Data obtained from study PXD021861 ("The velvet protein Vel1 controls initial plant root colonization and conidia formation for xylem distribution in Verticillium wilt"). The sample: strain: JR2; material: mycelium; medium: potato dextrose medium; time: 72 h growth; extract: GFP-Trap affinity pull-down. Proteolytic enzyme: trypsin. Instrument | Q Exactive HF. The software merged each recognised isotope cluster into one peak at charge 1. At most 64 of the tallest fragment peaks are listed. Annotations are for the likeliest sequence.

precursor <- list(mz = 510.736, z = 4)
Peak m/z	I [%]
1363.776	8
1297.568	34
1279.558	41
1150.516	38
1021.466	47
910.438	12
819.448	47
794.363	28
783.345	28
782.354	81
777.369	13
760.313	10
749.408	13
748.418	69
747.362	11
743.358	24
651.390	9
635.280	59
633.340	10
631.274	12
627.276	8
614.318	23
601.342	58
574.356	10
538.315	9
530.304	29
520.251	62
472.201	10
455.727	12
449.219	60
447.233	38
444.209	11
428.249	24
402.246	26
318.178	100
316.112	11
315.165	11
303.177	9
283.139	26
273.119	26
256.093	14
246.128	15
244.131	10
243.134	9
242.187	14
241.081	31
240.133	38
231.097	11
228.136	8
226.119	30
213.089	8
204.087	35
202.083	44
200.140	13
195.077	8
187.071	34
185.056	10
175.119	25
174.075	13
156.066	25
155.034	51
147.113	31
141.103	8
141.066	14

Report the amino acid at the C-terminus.
Lysine, symbol K.

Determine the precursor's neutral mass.
2038.915 Da, i.e. (m/z − 1.00728) × 4.

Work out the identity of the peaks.
y1: 147.113
y3: 318.178
y4: 449.219
y5: 520.251
y6: 635.280
y7: 782.354
y8: 910.438
y8²⁺: 455.727
y11: 1297.568
b2: 242.187
b4: 428.249
b6: 614.318
b7: 743.358
y2-NH3: 244.131
y9-H2O: 1021.466
y10-H2O: 1150.516
y11-H2O: 1279.558
AD internal: 187.071
KA internal: 200.140
KAD internal: 315.165
ADE internal: 316.112
KADE internal: 444.209

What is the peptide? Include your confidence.
LKADEGEEEEKFDAMGNK (99%)